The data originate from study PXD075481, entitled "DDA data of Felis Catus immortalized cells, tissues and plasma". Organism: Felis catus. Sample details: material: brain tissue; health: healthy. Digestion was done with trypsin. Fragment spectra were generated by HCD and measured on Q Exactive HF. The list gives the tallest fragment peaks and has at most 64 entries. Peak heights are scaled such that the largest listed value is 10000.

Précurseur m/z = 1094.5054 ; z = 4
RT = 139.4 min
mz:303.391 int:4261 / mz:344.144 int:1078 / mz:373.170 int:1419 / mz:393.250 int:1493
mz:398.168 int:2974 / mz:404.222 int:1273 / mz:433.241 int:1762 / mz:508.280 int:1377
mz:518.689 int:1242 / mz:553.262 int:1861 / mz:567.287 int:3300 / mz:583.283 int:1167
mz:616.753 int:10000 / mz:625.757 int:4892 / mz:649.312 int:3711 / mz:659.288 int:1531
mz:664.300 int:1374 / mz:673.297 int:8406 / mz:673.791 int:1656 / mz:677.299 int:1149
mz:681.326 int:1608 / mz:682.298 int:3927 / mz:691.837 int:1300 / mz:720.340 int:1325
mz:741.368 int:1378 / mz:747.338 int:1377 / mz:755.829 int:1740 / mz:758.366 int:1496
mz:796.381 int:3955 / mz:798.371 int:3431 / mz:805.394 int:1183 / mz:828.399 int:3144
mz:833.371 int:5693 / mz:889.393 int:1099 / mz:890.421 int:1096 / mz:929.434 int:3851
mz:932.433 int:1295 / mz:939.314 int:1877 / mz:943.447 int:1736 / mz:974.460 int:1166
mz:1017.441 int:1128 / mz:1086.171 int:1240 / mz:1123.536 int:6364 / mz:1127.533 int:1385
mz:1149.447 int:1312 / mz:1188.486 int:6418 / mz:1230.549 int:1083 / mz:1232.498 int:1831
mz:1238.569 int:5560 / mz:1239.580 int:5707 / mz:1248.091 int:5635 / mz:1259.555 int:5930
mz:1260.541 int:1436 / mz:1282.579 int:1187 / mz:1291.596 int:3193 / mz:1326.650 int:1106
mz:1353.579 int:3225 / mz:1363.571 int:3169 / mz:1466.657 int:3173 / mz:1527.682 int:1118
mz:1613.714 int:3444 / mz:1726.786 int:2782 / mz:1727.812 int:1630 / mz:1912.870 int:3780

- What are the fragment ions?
  344.14 [int. LDD], 404.22 [y3], 518.69 [b9^2], 553.26 [y9-H2O^2], 567.29 [y4], 583.28 [int. PQGTAQ], 616.75 [b11-H2O^2], 625.76 [b11^2], 664.30 [y5-NH3], 673.30 [b12-H2O^2], 673.79 [b12-NH3^2], 677.30 [y11^2], 681.33 [y5], 682.30 [b12^2], 755.83 [b13^2], 798.37 [y13-H2O^2], 828.40 [y6], 929.43 [y7], 932.43 [b17-NH3^2], 939.31 [b8], 1123.54 [y9], 1149.45 [b10], 1232.50 [b11-H2O], 1238.57 [y10], 1239.58 [y22-NH3^2], 1248.09 [y22^2], 1282.58 [y23-H2O^2], 1291.60 [y23^2], 1353.58 [y11], 1363.57 [b12], 1466.66 [y12], 1613.71 [y13], 1726.79 [y14], 1912.87 [y16]

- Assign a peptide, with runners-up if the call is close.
  SSDC[+57.0215]MKDDPITLFVALSPQGTAQGELFLDDGHTFNYQTR - 99%

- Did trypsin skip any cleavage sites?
  1, located after K6.

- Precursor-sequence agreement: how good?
  The calculated m/z comes out at 1094.5125, for an error of -6.5 ppm.

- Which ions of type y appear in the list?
  y3, y4, y5, y6, y7, y9, y10, y11, y12, y13, y14, y16, y22 and y23.